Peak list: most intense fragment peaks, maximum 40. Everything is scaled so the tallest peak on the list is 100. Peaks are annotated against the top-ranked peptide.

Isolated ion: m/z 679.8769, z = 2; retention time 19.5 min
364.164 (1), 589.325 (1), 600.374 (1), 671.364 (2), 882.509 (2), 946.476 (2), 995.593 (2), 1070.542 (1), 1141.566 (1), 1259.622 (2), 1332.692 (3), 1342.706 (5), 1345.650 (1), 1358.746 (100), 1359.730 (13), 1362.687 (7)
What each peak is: 364.164 y3, 882.509 b7, 995.593 b8, 671.364 parent-17^2, 1358.746 parent
Proposed peptide: RLQLIEELC(cam)GK (0.60)

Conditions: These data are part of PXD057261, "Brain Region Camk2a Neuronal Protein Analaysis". The specimen is from Mus musculus. Brain tissue sonicated in urea/SDS lysis buffer, lipid and nucleic acid removal, pre-clearing, enrichment of azide-labelled proteins on DBCO agarose beads, digestion, desalting; nanoElute C18 25 cm, 32 min gradient, timsTOF Pro DDA-PASEF. Experimental condition: extract: BONCAT-labelled protein enrichment (DBCO beads). The peptides result from digestion with trypsin. Acquisition was done on timsTOF Pro.